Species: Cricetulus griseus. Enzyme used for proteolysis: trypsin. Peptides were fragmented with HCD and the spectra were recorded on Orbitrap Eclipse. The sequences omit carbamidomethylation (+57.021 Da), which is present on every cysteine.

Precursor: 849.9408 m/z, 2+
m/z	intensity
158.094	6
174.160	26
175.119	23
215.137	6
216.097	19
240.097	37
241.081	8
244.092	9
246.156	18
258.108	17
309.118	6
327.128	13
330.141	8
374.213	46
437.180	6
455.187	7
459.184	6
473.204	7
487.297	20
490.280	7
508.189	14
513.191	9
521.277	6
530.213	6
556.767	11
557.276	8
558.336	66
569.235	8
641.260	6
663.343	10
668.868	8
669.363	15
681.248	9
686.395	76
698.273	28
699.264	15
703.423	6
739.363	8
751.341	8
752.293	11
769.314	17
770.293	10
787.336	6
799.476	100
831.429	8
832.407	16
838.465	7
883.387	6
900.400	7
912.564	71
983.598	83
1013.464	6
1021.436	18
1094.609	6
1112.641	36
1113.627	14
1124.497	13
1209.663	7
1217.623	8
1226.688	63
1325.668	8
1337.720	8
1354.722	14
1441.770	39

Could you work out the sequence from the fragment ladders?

Precursor record: m/z 849.9408 | charge 2+ | neutral mass 1697.867 Da.

y series, C-terminal residue first, counted from water plus a proton (19.018):
y1 175.119: +156.101 = R
y2 246.156: +71.037 = A
y3 374.213: +128.057 = Q
y4 487.297: +113.084 = L/I
y5 558.336: +71.039 = A
y6 686.395: +128.059 = Q
y7 799.476: +113.081 = L/I
y8 912.564: +113.088 = L/I
y9 983.598: +71.034 = A
y10 1112.641: +129.043 = E
y11 1226.688: +114.047 = N
y13 1441.770: +215.082 = perhaps N + T, or Q + S (order unknown)
MH+ exceeds the last y ion by 257.10, corresponding to perhaps A + W, or E + Q (order unknown)

b ladder (N-terminus first), start = proton (1.007):
b2 258.108: +257.101 = perhaps A + W, or C(+57.02) + P, or E + Q (order unknown)
b4 473.204: +215.096 = perhaps N + T, or Q + S (order unknown)
b ion 900.400: +427.196 = unidentified residues
b ion 1325.668: +425.268 = unidentified residues
How far from the last b ion to MH+ minus water? 355.20 = unidentified residues

The steps fix (257.101 Da)(215.096 Da)NEALLQALQAR, where a mass stands for residues that they leave open. Mass does not tell L from I, so L stands for either.

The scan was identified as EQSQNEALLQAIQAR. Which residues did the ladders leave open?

- EQ: calculated 257.101, observed 257.101
- SQ: calculated 215.091, observed 215.096
Whole peptide: calculated 1697.870 Da, measured 1697.867.

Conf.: confident
Labelled peaks: 158.094 y1-NH3, 175.119 y1, 216.097 internal QS, 240.097 b2-H2O, 241.081 b2-NH3, 244.092 internal NE, 246.156 y2, 258.108 b2, 327.128 b3-H2O, 330.141 internal SQN, 374.213 y3, 455.187 b4-H2O, 459.184 internal SQNE, 473.204 b4, 487.297 y4, 558.336 y5, 569.235 b5-H2O, 668.868 y12-H2O²⁺, 669.363 y6-NH3, 686.395 y6, 698.273 b6-H2O, 699.264 b6-NH3, 769.314 b7-H2O, 770.293 b7-NH3, 799.476 y7, 883.387 b8-NH3, 900.400 b8, 912.564 y8, 983.598 y9, 1112.641 y10, 1209.663 y11-NH3, 1226.688 y11, 1325.668 b12, 1337.720 y12-NH3, 1441.770 y13